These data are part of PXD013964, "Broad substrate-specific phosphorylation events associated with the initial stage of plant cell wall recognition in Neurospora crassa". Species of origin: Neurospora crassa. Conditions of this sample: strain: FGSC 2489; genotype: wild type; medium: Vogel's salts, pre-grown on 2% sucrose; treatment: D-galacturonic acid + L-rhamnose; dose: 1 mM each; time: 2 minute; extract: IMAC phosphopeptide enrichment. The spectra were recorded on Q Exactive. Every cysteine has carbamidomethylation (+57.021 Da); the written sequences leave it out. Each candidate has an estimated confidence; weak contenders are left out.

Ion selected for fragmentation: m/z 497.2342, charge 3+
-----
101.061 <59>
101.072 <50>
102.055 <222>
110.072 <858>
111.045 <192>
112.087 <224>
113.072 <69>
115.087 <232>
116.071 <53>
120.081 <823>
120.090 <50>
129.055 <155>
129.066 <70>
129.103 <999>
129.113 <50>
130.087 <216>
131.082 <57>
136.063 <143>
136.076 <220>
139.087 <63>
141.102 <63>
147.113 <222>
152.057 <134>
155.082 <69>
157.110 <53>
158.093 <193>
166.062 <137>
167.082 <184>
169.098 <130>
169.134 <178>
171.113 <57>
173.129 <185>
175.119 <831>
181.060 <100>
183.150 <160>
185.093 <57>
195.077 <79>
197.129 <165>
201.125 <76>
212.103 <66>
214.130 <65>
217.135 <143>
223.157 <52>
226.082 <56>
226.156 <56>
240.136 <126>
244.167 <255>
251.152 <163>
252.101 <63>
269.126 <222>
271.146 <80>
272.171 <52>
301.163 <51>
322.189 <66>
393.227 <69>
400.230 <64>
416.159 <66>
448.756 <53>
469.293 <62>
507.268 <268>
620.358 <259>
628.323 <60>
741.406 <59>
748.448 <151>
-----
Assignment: ENSS[+79.9663]PFKINAFR
Confidence in the match: leaning, 80%
Not ruled out: ENS[+79.9663]SPFKINAFR, doubtful, 20%
Measured neutral mass: 1488.681 Da
Annotated peaks (best match): y1 at 175.119 | imm F at 120.081 | y4 at 507.268 | y5 at 620.358 | imm R-NH3 at 112.087 | a1 at 102.055 | y1-NH3 at 158.093 | y6 at 748.448 | y3 at 393.227 | y2 at 322.189 | b2-H2O at 226.082 | y1-H2O at 157.110 | imm R at 129.113